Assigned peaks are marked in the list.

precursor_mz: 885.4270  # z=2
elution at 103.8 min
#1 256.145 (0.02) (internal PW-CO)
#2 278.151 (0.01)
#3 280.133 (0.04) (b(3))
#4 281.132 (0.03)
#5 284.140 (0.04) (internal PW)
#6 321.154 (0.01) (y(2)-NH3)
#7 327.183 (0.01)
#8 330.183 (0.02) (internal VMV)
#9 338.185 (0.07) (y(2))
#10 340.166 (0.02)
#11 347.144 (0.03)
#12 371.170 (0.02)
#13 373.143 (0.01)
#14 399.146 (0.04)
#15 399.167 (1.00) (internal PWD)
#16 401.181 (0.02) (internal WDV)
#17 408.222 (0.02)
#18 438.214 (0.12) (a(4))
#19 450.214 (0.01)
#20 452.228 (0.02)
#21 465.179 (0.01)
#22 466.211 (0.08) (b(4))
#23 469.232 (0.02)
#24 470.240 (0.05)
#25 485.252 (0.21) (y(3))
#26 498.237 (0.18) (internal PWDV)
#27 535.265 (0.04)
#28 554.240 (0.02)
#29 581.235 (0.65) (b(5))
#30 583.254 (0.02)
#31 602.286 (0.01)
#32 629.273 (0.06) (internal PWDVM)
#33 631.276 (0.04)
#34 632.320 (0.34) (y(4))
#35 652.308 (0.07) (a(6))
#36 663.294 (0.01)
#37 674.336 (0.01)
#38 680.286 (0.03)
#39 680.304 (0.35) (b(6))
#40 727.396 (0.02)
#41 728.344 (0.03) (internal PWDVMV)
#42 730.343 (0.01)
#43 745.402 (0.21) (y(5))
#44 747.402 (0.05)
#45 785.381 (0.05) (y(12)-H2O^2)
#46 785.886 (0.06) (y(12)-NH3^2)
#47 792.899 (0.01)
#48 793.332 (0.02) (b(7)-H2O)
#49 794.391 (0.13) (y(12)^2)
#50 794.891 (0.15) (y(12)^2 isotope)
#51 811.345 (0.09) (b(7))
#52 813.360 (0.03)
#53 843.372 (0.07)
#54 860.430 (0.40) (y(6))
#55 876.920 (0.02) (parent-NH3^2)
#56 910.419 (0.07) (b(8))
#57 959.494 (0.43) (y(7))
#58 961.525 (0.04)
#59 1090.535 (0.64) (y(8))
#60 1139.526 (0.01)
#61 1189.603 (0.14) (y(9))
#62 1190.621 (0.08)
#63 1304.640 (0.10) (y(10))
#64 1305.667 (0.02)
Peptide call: (pyro)-QAPWDVMVDLFFYR
Probability: 99%
Chemical formula: C86H116N18O21S
Monoisotopic mass: 1768.8283 Da
Precursor error: +6.3 ppm
Residues whose order the peaks leave open: Q1-A2, Y13-R14

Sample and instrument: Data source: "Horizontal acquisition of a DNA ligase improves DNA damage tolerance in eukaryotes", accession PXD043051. Organism(s): Adineta vaga. The digesting enzyme was trypsin. Measured on timsTOF Pro.